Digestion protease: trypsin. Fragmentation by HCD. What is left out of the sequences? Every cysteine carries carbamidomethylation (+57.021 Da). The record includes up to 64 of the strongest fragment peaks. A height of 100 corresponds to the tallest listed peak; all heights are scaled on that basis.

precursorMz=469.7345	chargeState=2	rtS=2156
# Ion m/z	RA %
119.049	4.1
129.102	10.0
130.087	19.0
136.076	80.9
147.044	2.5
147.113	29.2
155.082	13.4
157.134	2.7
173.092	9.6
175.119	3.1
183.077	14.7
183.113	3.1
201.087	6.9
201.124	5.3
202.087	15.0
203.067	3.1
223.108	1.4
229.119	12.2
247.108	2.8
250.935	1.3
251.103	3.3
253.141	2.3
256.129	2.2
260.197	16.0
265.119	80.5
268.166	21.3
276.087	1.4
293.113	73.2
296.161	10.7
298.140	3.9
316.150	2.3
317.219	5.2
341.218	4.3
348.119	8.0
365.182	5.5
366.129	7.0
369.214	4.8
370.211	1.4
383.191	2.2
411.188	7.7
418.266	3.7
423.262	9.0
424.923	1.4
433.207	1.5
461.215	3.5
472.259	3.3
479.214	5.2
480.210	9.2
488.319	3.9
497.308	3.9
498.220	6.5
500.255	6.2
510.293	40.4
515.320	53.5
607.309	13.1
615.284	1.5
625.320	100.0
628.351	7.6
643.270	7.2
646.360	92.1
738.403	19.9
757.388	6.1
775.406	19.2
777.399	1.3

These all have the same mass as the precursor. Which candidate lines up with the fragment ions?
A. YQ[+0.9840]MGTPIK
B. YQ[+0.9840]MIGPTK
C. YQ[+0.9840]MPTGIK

YQ[+0.9840]MPTGIK, candidate C. Match counts for b and y ions: 6 for A, 5 for B and 8 for C.

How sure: high
Peaks accounted for: 646.360 is y6, 136.076 is imm(Y), 265.119 is a2, 293.113 is b2, 515.320 is y5, 147.113 is y1, 775.406 is y7, 130.087 is y1-NH3, 260.197 is y2, 129.102 is y1-H2O, 628.351 is y6-H2O, 757.388 is y7-H2O, 201.124 is y4-NH3++, 317.219 is y3, 369.214 is internal PTGI, 497.308 is y5-H2O, 418.266 is y4, 256.129 is internal PTG, 276.087 is b2-NH3